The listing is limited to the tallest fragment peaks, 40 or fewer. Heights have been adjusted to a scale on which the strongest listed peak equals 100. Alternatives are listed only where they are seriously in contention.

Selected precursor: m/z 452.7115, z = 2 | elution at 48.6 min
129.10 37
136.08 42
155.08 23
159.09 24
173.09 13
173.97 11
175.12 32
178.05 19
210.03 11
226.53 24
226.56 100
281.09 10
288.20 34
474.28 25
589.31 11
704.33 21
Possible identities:
#1 EADDWLR	0.99
Modified residues: none; Elemental formula: C39H57N11O14; Monoisotopic mass: 903.4086 Da; Error: -0.2 ppm; Matched intensity: 36%; Bonds covered: 5 of 6; From protein: Glycogen phosphorylase, muscle form (PYGM, P00489); Location: 179-185; Taxon: Oryctolagus cuniculus; Precursor neutral mass: 903.408 Da
Identified fragments: 159.09 immonium W, 173.09 a2, 175.12 y1, 288.20 y2, 474.28 y3, 589.31 y4, 704.33 y5

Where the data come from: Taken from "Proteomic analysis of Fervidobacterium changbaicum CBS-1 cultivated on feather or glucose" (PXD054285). Biological source: Fervidobacterium changbaicum. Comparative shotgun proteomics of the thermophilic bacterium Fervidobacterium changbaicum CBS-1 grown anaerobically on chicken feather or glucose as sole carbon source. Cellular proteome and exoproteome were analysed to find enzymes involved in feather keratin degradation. Experimental condition: strain: CBS-1; genome: CP026721. Enzyme used for proteolysis: trypsin. Data were collected on Orbitrap Exploris 480.